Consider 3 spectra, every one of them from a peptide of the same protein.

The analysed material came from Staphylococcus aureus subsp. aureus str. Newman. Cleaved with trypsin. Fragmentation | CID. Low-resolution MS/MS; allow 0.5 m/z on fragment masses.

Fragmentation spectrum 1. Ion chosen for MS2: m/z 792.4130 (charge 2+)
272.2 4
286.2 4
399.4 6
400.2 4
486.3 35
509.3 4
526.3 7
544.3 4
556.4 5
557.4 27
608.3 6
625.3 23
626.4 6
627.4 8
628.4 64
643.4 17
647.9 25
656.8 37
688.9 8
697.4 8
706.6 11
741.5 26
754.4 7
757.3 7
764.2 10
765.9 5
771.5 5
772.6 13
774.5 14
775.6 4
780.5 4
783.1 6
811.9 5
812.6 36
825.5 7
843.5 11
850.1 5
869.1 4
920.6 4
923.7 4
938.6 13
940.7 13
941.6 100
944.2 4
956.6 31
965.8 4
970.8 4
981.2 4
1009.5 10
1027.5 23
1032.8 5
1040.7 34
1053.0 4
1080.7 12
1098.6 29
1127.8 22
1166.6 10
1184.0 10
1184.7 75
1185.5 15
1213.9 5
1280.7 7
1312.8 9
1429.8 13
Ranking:
1) GDVQGSVEALAASLMK(+8) (0.99)
Marked peaks:
272.2 4 b3+
286.2 4 y2+
399.4 6 y3+
400.2 4 b4+
486.3 35 y4+
509.3 4 ?
526.3 7 b6-H2O+
544.3 4 b6+
556.4 5 ?
557.4 27 y5+
608.3 6 ?
625.3 23 b7-H2O+
626.4 6 ?
627.4 8 ?
628.4 64 y6+
643.4 17 b7+
647.9 25 y13-H2O++
656.8 37 y13++
688.9 8 ?
697.4 8 ?
706.6 11 y14++
741.5 26 y7+
754.4 7 b8-H2O+
757.3 7 ?
764.2 10 y15++
765.9 5 ?
771.5 5 ?
772.6 13 b8+
774.5 14 ?
775.6 4 ?
780.5 4 ?
783.1 6 ?
811.9 5 ?
812.6 36 y8+
825.5 7 b9-H2O+
843.5 11 b9+
850.1 5 ?
869.1 4 ?
920.6 4 ?
923.7 4 ?
938.6 13 b10-H2O+
940.7 13 ?
941.6 100 y9+
944.2 4 ?
956.6 31 b10+
965.8 4 ?
970.8 4 ?
981.2 4 ?
1009.5 10 b11-H2O+
1027.5 23 b11+
1032.8 5 ?
1040.7 34 y10+
1053.0 4 ?
1080.7 12 b12-H2O+
1098.6 29 b12+
1127.8 22 y11+
1166.6 10 y12-H2O+
1184.0 10 ?
1184.7 75 y12+
1185.5 15 y12+ 13C
1213.9 5 ?
1280.7 7 b14-H2O+
1312.8 9 y13+
1429.8 13 b15+

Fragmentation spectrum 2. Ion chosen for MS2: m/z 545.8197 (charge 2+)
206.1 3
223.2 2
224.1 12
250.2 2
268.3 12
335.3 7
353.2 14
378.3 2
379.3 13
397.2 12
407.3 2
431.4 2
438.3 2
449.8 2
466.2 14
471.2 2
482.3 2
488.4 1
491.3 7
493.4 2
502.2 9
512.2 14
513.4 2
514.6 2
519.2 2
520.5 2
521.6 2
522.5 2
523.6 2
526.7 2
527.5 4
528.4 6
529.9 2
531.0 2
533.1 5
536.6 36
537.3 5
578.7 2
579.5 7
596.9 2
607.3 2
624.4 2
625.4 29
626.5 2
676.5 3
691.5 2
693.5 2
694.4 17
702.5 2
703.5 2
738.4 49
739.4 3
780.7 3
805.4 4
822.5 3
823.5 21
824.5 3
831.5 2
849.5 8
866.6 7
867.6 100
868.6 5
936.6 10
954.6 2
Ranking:
1) SK(+8)EIIDELK(+8) (0.99)
Marked peaks:
206.1 3 b2-H2O+
223.2 2 ?
224.1 12 b2+
250.2 2 ?
268.3 12 y2+
335.3 7 b3-H2O+
353.2 14 b3+
378.3 2 ?
379.3 13 y3-H2O+
397.2 12 y3+
407.3 2 ?
431.4 2 ?
438.3 2 ?
449.8 2 ?
466.2 14 b4+
471.2 2 ?
482.3 2 ?
488.4 1 ?
491.3 7 ?
493.4 2 ?
502.2 9 y8++
512.2 14 y4+
513.4 2 y4+ 13C
514.6 2 ?
519.2 2 ?
520.5 2 ?
521.6 2 ?
522.5 2 ?
523.6 2 ?
526.7 2 ?
527.5 4 ?
528.4 6 ?
529.9 2 ?
531.0 2 ?
533.1 5 ?
536.6 36 precursor-H2O++
537.3 5 ?
578.7 2 ?
579.5 7 b5+
596.9 2 ?
607.3 2 ?
624.4 2 ?
625.4 29 y5+
626.5 2 y5+ 13C
676.5 3 b6-H2O+
691.5 2 ?
693.5 2 ?
694.4 17 b6+
702.5 2 ?
703.5 2 ?
738.4 49 y6+
739.4 3 y6+ 13C
780.7 3 ?
805.4 4 b7-H2O+
822.5 3 ?
823.5 21 b7+
824.5 3 b7+ 13C
831.5 2 ?
849.5 8 y7-H2O+
866.6 7 ?
867.6 100 y7+
868.6 5 y7+ 13C
936.6 10 b8+
954.6 2 ?

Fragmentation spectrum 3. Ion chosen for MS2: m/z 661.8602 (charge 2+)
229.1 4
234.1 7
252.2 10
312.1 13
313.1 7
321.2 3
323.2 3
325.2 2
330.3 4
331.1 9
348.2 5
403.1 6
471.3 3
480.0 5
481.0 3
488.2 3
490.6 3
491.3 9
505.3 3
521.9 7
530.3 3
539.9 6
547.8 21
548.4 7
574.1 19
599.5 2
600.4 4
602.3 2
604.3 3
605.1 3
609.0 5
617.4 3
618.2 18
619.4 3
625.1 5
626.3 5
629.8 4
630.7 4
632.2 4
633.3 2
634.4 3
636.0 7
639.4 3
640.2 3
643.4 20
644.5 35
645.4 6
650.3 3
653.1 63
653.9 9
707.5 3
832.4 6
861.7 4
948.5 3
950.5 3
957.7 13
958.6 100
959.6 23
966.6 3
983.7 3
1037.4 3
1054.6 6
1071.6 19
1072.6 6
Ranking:
1) NNK(+8)PQNQPAAPK(+8) (0.99)
Marked peaks:
229.1 4 b2+
234.1 7 ?
252.2 10 y2+
312.1 13 ?
313.1 7 ?
321.2 3 ?
323.2 3 y3+
325.2 2 ?
330.3 4 ?
331.1 9 ?
348.2 5 b3-NH3+
403.1 6 ?
471.3 3 ?
480.0 5 ?
481.0 3 ?
488.2 3 ?
490.6 3 ?
491.3 9 y5+
505.3 3 ?
521.9 7 ?
530.3 3 ?
539.9 6 ?
547.8 21 y10++
548.4 7 ?
574.1 19 ?
599.5 2 ?
600.4 4 ?
602.3 2 y6-NH3+
604.3 3 ?
605.1 3 ?
609.0 5 ?
617.4 3 ?
618.2 18 ?
619.4 3 y6+
625.1 5 ?
626.3 5 ?
629.8 4 ?
630.7 4 ?
632.2 4 ?
633.3 2 ?
634.4 3 ?
636.0 7 ?
639.4 3 ?
640.2 3 ?
643.4 20 ?
644.5 35 ?
645.4 6 ?
650.3 3 ?
653.1 63 precursor-H2O++
653.9 9 ?
707.5 3 ?
832.4 6 b7+
861.7 4 ?
948.5 3 ?
950.5 3 ?
957.7 13 ?
958.6 100 y9+
959.6 23 y9+ 13C
966.6 3 ?
983.7 3 ?
1037.4 3 ?
1054.6 6 b10-NH3+
1071.6 19 b10+
1072.6 6 b10+ 13C

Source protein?
Translation initiation factor IF-2 (infB, A6QGG8).

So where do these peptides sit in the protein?
SKEIIDELK (17-25), NNKPQNQPAAPK (109-120), GDVQGSVEALAASLMK (513-528).

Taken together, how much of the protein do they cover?
Coverage 5% (37/705 residues).